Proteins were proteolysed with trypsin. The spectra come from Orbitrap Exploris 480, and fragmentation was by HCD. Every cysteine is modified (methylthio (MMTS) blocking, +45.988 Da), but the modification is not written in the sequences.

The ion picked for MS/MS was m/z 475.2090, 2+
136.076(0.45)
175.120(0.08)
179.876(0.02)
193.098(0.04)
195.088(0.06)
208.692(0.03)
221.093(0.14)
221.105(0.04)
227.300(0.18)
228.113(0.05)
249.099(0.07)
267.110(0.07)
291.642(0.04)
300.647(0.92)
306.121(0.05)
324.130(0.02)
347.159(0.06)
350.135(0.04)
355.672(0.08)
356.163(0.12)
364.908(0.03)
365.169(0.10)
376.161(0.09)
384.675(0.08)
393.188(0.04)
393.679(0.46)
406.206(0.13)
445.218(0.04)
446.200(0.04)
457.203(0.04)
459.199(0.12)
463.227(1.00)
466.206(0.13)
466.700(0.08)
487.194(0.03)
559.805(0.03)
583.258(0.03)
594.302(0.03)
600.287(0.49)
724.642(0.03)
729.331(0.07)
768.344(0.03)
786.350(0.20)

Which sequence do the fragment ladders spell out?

Neutral mass 948.403 Da (precursor m/z 475.2090, 2+).

y series, C-terminal residue first, counted from water plus a proton (19.018):
y1 175.120: +156.102 = R
y? 406.206: +231.086 = an unassigned stretch
y? 463.227: +57.021 = G
y? 600.287: +137.060 = H
y? 729.331: +129.044 = maybe E
y? 786.350: +57.019 = G
The last y ion falls 163.06 short of MH+, which corresponds to Y

Starting from a proton (1.007), the b series reads from the N-terminus:
b2 221.093: +220.086 = perhaps G + Y (order unknown)
b3 350.135: +129.042 = maybe E
b4 487.194: +137.059 = H

Partial sequence: YG(129.042 Da)HG(231.086 Da)R.

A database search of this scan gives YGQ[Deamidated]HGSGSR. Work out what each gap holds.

Q[Deamidated] accounts for the 129.042 gap (calc. 129.043).
SGS accounts for the 231.086 gap (calc. 231.086).
The peptide's calculated mass is 948.405 Da.

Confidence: 0.99
Explained peaks: 136.08 (immonium Y), 175.12 (y1), 193.10 (a2), 195.09 (internal HG), 221.09 (b2), 267.11 (internal Q[Deamidated]H), 291.64 (y6-H2O^2), 300.65 (y6^2), 324.13 (internal GQ[Deamidated]H), 350.14 (b3), 356.16 (y7-H2O^2), 365.17 (y7^2), 384.68 (y8-H2O^2), 393.68 (y8^2), 406.21 (y4), 445.22 (y5-H2O), 446.20 (y5-NH3), 459.20 (a4), 463.23 (y5), 466.21 (parent-H2O^2), 466.70 (parent-NH3^2), 487.19 (b4), 583.26 (y6-NH3), 600.29 (y6), 729.33 (y7), 768.34 (y8-H2O), 786.35 (y8)